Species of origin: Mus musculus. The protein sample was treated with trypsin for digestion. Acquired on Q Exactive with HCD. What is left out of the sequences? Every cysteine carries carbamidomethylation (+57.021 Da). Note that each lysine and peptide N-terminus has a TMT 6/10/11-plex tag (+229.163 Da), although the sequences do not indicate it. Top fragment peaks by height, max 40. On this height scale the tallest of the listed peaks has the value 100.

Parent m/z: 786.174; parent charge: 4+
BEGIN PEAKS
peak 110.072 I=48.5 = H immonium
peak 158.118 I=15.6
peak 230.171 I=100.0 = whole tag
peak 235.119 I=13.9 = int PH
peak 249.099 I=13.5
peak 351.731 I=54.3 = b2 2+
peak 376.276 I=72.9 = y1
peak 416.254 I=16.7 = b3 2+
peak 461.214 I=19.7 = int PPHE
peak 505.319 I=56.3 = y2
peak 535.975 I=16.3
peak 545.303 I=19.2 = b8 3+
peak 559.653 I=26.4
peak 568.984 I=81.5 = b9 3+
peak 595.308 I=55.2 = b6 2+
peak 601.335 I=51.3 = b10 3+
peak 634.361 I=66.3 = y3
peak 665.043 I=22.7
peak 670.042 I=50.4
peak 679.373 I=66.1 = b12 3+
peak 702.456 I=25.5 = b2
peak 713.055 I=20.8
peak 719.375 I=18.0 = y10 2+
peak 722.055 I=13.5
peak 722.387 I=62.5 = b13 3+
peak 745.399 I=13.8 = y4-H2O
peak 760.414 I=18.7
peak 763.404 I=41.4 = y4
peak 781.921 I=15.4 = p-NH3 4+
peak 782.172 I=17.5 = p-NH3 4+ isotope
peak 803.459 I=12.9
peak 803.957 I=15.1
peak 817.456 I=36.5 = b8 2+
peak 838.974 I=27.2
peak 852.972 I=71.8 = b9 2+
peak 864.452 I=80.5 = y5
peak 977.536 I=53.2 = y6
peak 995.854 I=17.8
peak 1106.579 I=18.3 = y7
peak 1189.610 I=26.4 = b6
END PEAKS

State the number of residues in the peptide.
Length: 19 residues.

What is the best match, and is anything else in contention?
KDEENDSKAPPHELTEEEK
How sure: secure, 99%

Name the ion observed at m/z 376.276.
Peak m/z 376.276 -> y1: the last residue (K), charge 1+.